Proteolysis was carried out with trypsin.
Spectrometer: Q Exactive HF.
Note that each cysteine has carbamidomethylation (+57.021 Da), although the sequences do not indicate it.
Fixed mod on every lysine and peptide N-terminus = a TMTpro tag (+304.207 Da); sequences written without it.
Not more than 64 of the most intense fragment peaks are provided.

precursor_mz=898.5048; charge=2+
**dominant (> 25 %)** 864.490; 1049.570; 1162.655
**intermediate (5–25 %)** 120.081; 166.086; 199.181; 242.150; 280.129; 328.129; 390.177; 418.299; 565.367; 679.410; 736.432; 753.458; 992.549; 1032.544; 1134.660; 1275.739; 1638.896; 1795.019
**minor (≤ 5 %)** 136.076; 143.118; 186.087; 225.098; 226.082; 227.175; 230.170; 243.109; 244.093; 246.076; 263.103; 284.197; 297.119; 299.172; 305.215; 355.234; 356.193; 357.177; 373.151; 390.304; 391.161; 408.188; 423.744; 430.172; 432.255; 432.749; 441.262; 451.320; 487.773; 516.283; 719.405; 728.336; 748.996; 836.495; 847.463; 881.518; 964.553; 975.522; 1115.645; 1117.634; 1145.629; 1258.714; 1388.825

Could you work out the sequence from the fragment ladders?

The precursor sits at m/z 898.5048 with charge 2+, so the neutral mass is 1794.995 Da.

y ladder from the C-terminus, baseline water + proton = 19.018:
y1 166.086: +147.068 = F
y2 280.129: +114.043 = N
y3 408.188: +128.059 = Q
Interval from the last y ion to the full peptide (MH+): 1387.81 = a gap, left open

b-ion ladder, read starting at the N-terminus, from a single proton (1.007):
b1 418.299: +417.292 = L/I with the terminal +304.21
b2 565.367: +147.068 = F
b3 679.410: +114.043 = N
b4 736.432: +57.022 = G
b5 864.490: +128.058 = Q
b6 992.549: +128.059 = Q
b7 1049.570: +57.021 = G
b8 1162.655: +113.085 = L/I
b9 1275.739: +113.084 = L/I
b10 1388.825: +113.086 = L/I
From the last b ion up to MH+ less water: 389.17 = a gap, left open

The peptide assignment is LFNGQQGIIIQNF, for which the calculated mass is 1794.995 Da. The mass differences alone cannot distinguish L from I.

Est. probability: 0.99
Peak assignments: 1049.570 = b7, 1162.655 = b8, 864.490 = b5, 992.549 = b6, 418.299 = b1, 1032.544 = b7-NH3, 1275.739 = b9, 679.410 = b3, 736.432 = b4, 120.081 = F immonium, 1134.660 = a8, 565.367 = b2, 390.177 = y3-H2O, 166.086 = y1, 242.150 = int IQ, 199.181 = int II-CO, 280.129 = y2, 186.087 = int GQ, 1145.629 = b8-NH3, 836.495 = a5, 263.103 = y2-NH3, 975.522 = b6-NH3, 243.109 = int QN, 305.215 = intact tag, 227.175 = int II, 391.161 = y3-NH3, 408.188 = y3, 1388.825 = b10, 390.304 = a1, 964.553 = a6, 1258.714 = b9-NH3, 299.172 = int QGI, 847.463 = b5-NH3, 719.405 = b4-NH3, 355.234 = int IIQ, 356.193 = int IQN, 284.197 = int GII